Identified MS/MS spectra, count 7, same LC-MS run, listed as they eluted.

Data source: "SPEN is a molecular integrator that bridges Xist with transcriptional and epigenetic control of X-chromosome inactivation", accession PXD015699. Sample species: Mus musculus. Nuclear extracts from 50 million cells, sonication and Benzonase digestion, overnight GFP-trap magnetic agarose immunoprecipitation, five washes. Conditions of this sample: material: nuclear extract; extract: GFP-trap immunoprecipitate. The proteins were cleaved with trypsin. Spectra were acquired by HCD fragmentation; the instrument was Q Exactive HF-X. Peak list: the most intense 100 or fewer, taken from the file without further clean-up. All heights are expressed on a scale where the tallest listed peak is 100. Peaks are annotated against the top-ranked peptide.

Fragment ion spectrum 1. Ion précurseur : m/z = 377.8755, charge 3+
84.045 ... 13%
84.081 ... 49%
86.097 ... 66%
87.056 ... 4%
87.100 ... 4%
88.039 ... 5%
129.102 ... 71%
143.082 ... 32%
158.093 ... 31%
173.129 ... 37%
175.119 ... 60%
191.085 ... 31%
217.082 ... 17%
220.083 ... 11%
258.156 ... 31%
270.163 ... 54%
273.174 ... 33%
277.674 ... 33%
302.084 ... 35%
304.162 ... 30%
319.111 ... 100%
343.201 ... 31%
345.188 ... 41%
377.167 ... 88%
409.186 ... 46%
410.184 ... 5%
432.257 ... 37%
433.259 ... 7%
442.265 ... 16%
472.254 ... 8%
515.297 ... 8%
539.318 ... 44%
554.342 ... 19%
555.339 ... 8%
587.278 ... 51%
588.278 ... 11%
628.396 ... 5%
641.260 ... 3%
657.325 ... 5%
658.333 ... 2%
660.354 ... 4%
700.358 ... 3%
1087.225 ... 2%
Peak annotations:
- 86.097: imm. L/I
- 175.119: y1
- 587.278: b5
- 84.081: imm. K-NH3
- 432.257: y3
- 273.174: y4 2+
- 158.093: y1-NH3
- 304.162: y2
- 84.045: imm. E-H2O
- 588.278: b5 M+1
- 472.254: b4
- 433.259: y3 M+1
- 88.039: imm. D
- 87.100: imm. L/I M+1
- 700.358: b6
Call: RSVEDLKER
Probability: 99%
Modified residues: none
Molecular formula: C46H82N16O17

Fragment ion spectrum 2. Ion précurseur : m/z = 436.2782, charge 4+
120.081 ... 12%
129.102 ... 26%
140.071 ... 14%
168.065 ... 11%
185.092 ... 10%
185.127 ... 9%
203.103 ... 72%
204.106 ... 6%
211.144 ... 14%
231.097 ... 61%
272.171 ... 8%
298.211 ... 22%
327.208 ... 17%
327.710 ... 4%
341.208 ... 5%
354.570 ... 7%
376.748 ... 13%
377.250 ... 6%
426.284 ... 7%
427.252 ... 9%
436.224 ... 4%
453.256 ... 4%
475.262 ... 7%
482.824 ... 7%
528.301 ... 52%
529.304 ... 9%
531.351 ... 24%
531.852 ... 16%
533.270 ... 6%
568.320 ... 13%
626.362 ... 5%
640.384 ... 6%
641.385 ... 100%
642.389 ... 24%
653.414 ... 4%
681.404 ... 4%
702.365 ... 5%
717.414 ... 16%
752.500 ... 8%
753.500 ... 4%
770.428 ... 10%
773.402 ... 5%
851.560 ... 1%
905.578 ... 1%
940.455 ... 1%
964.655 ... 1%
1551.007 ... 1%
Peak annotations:
- 531.351: y9 2+
- 531.852: y9 2+ M+1
- 376.748: y6 2+
- 568.320: b5
- 272.171: y2
- 426.284: y7 2+
- 482.824: y8 2+
- 354.570: y9 3+
- 377.250: y6 2+ M+1
- 341.208: b6 2+
- 681.404: b6
- 653.414: a6
- 851.560: y7
Call: RKGPELPLVPVKRPR
Probability: 90%
Modified residues: none
Molecular formula: C79H140N26O18

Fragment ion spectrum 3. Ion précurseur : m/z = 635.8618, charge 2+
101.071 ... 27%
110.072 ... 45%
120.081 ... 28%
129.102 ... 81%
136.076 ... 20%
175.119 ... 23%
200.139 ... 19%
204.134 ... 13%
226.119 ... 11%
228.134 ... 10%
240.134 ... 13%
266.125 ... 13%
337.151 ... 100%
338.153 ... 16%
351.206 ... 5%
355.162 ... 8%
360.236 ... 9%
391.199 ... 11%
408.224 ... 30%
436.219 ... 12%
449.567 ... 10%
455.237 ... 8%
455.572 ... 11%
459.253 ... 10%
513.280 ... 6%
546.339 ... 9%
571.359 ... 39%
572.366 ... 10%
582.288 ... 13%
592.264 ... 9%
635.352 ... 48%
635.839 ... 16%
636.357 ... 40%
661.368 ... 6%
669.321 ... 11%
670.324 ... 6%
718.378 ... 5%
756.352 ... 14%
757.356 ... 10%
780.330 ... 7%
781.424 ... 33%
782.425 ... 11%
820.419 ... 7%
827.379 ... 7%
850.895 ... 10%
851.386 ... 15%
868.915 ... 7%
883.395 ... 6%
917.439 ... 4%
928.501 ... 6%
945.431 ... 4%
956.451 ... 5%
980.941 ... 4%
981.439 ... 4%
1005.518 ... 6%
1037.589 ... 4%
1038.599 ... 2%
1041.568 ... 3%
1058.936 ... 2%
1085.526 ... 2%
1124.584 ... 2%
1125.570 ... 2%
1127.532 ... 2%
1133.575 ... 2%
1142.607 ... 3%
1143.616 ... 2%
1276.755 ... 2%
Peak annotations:
- 129.102: y1-H2O
- 781.424: y7
- 120.081: imm. F
- 101.071: imm. Q
- 782.425: y7 M+1
- 459.253: y4
- 928.501: y8
- 1037.589: b9
- 1142.607: y10
- 1041.568: y9
- 1038.599: b9 M+1
- 1143.616: y10 M+1
Call: KTLFPPQPQSK
Probability: 90%
Modified residues: none
Molecular formula: C59H95N15O16
Further peaks fit a co-eluting peptide: KEEAKLPQQSHSAFGAASSSSGFGK/4 at m/z 634.81, with y2 204.134, y4 408.224, y6 582.288, y7 669.321, y8 756.352

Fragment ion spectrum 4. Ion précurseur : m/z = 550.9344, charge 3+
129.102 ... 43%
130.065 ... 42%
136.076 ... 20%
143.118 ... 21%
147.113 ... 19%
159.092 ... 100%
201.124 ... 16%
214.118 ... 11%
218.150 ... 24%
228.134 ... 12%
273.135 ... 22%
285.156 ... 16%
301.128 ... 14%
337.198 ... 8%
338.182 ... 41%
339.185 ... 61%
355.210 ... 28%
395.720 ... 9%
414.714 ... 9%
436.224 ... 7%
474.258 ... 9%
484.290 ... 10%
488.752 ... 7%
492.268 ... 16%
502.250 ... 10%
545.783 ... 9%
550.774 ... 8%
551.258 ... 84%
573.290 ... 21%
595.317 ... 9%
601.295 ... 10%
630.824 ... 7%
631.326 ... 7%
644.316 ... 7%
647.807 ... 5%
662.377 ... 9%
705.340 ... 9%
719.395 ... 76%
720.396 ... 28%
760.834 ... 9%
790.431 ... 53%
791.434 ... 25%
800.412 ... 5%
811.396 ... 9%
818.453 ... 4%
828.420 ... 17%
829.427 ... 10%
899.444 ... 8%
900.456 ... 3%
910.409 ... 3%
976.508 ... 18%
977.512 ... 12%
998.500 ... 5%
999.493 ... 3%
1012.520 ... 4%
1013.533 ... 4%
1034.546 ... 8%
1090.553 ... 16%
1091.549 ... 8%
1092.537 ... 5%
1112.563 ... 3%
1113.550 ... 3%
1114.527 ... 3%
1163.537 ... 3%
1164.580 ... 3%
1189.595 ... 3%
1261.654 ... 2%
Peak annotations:
- 129.102: y1-H2O
- 218.150: y2
- 573.290: y10-H2O 2+
- 147.113: y1
- 201.124: y2-NH3
- 474.258: y8 2+
- 760.834: y13-NH3 2+
- 705.340: y12 2+
- 1034.546: y9
- 647.807: y11 2+
- 818.453: y7
Call: IQDMESELEKTEAK
Probability: 90%
Modified residues: none
Molecular formula: C68H115N17O28S

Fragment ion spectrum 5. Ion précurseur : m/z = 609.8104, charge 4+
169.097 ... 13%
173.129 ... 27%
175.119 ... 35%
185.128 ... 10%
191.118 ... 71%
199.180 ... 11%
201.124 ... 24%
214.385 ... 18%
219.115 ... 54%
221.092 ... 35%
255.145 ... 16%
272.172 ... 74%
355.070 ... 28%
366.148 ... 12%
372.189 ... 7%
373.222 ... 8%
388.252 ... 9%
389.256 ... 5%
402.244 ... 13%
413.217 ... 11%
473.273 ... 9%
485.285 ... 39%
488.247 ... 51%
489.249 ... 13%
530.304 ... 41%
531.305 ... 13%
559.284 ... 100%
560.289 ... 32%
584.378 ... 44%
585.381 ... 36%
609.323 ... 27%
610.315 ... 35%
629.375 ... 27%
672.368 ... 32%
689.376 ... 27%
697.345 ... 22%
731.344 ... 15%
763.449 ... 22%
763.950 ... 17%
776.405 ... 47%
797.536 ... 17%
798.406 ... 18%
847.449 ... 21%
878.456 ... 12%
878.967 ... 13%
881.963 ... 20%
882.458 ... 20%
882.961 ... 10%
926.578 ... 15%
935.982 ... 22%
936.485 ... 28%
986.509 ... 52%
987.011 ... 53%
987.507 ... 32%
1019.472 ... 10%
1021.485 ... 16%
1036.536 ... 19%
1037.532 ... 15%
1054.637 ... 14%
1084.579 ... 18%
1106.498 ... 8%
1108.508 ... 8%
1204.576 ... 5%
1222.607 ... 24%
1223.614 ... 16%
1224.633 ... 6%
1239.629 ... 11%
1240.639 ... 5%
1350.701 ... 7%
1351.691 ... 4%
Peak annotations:
- 191.118: a2
- 219.115: b2
- 987.011: y16 2+ M+1
- 986.509: y16 2+
- 530.304: y4
- 175.119: y1
- 987.507: y16 2+ M+2
- 936.485: y15 2+ M+1
- 629.375: y5
- 763.449: y12 2+
- 935.982: y15 2+
- 763.950: y12 2+ M+1
- 531.305: y4 M+1
- 402.244: y3
- 878.456: y14 2+
- 366.148: b3
Call: AFM(ox)VTDDDIRKQEELVQQVR
Probability: 99%
Modified residues: oxidation on M3
Molecular formula: C103H170N30O36S
Further peaks fit a co-eluting peptide: KPSPAESPELWKPFPAIASEPR/4 at m/z 609.32, with y2 272.172, y4 488.247, y5 559.284, b6 610.315, y6 672.368, b10 1036.536, y10 1084.579, b11 1222.607, b12 1350.701

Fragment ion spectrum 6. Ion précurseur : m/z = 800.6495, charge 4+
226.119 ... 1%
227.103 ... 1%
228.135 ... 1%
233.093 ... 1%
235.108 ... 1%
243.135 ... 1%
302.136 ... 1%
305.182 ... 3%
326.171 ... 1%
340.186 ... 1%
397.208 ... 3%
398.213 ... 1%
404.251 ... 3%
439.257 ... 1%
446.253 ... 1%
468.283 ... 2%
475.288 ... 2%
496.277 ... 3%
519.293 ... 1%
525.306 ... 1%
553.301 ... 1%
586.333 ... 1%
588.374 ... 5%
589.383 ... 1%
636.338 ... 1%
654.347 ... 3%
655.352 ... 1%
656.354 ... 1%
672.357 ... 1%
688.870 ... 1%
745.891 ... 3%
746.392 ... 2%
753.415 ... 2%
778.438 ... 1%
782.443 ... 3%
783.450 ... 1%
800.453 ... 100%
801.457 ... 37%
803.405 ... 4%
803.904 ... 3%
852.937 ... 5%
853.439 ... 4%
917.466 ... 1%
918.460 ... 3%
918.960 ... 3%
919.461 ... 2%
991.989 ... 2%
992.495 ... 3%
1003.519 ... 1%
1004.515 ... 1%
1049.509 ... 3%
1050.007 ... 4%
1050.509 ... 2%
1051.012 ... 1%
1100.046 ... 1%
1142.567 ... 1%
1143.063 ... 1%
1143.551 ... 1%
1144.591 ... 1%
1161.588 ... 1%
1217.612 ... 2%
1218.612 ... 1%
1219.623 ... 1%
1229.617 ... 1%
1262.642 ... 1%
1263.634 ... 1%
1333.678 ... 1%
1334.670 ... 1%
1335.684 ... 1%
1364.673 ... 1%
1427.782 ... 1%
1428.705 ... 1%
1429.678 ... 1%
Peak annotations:
- 852.937: y15 2+
- 803.405: y14 2+
- 853.439: y15 2+ M+1
- 1050.007: y18 2+ M+1
- 1049.509: y18 2+
- 918.460: y16 2+
- 803.904: y14 2+ M+1
- 992.495: y17 2+ M+1
- 918.960: y16 2+ M+1
- 745.891: y13 2+
- 654.347: b6
- 753.415: b7
- 991.989: y17 2+
- 746.392: y13 2+ M+1
- 1050.509: y18 2+ M+2
- 468.283: KPLE internal
- 919.461: y16 2+ M+2
- 1217.612: b11
- 636.338: b6-H2O
- 340.186: PLE internal
- 1051.012: y18 2+ M+3
- 1218.612: b11 M+1
- 655.352: b6 M+1
- 1143.063: y20 2+ M+1
- 439.257: PLEV internal
- 1003.519: b9
- 1004.515: b9 M+1
- 525.306: b5
- 1142.567: y20 2+
- 656.354: b6 M+2
- 446.253: y3
- 302.136: SVD internal
- 1219.623: b11 M+2
- 688.870: y12 2+
- 243.135: LE internal
- 1364.673: b12
Call: DAKPLEVYSVDFMVDNAQLGFLVSDRDR
Probability: 90%
Modified residues: none
Molecular formula: C141H219N37O46S

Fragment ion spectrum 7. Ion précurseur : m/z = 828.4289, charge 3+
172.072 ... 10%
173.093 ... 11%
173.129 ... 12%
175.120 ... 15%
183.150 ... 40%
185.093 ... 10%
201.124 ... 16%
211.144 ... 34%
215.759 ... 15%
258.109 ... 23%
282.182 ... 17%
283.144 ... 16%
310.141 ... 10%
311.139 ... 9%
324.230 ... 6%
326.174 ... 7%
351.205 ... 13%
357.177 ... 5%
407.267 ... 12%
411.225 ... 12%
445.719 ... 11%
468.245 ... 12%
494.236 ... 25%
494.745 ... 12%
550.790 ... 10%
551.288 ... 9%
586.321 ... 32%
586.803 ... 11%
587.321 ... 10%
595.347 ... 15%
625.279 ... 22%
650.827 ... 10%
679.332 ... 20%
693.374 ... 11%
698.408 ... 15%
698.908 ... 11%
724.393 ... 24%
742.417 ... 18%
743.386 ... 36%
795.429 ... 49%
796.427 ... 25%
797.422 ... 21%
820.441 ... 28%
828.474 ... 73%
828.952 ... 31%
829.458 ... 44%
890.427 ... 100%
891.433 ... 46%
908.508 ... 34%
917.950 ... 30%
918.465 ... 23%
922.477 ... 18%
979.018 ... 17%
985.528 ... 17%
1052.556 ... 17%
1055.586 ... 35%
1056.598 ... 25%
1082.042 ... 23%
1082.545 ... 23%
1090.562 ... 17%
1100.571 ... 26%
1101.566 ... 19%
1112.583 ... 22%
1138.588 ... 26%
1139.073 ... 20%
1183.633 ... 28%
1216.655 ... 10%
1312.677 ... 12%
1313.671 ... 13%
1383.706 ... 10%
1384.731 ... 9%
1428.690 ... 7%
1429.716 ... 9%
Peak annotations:
- 890.427: b9
- 795.429: y7
- 891.433: b9 M+1
- 1055.586: y9
- 908.508: y8
- 1183.633: y11
- 1100.571: b11
- 796.427: y7 M+1
- 1056.598: y9 M+1
- 724.393: y6
- 258.109: AEG internal
- 625.279: b6
- 1101.566: b11 M+1
- 282.182: APL internal
- 979.018: y19-NH3 2+
- 595.347: y5
- 1313.671: y12 M+1
- 1312.677: y12
- 411.225: PLAE internal
- 468.245: PLAEG internal
- 407.267: y3
- 310.141: PDP internal
- 1383.706: y13
- 1428.690: b15
Call: VPSEPDPPAPLAEGAFLAETSFLK
Probability: 90%
Modified residues: none
Molecular formula: C115H175N25O36